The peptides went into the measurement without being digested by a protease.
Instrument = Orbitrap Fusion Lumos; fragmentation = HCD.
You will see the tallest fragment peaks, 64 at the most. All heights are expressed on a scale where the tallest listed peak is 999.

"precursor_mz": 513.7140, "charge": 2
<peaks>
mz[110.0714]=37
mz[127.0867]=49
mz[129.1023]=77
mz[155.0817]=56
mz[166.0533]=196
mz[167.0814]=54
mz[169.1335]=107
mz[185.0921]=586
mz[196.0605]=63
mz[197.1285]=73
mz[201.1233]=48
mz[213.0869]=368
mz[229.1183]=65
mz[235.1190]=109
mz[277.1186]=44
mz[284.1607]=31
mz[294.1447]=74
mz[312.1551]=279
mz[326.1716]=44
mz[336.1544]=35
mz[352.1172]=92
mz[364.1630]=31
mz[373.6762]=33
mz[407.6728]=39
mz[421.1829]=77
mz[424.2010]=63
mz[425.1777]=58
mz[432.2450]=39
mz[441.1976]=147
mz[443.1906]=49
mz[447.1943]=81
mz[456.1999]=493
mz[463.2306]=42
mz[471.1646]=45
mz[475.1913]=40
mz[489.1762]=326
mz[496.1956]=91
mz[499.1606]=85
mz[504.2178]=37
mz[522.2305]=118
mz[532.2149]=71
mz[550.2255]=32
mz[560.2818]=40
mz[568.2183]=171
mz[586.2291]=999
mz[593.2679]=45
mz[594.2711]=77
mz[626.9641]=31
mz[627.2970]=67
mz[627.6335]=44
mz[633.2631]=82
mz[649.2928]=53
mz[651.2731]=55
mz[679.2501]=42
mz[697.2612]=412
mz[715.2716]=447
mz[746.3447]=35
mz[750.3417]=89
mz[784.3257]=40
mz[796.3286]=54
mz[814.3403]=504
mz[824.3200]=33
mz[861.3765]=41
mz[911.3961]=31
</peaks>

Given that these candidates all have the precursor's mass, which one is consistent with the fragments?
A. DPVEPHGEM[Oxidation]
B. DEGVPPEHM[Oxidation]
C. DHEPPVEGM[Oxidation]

DPVEPHGEM[Oxidation] (A). Compare the matched b and y ions: 13 for A, 4 for B and 5 for C.

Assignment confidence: near certain
Interpreted peaks: [(110.0714, "imm H"), (166.0533, "y1"), (169.1335, "int. PV-CO"), (185.0921, "a2"), (197.1285, "int. PV"), (201.1233, "int. VE-CO"), (213.0869, "b2"), (229.1183, "int. VE"), (235.1190, "int. PH"), (284.1607, "a3"), (294.1447, "b3-H2O"), (312.1551, "b3"), (326.1716, "int. PVE"), (352.1172, "y3"), (364.1630, "int. EPH"), (407.6728, "y7^2"), (421.1829, "int. EPHG"), (424.2010, "y8-CH4SO^2"), (425.1777, "y4-CH4SO"), (441.1976, "b4"), (447.1943, "y8-H2O^2"), (456.1999, "y8^2"), (463.2306, "int. VEPH"), (471.1646, "y4-H2O"), (489.1762, "y4"), (522.2305, "y5-CH4SO"), (560.2818, "int. PVEPH"), (568.2183, "y5-H2O"), (586.2291, "y5"), (651.2731, "y6-CH4SO"), (697.2612, "y6-H2O"), (715.2716, "y6"), (750.3417, "y7-CH4SO"), (796.3286, "y7-H2O"), (814.3403, "y7"), (861.3765, "b8"), (911.3961, "y8")]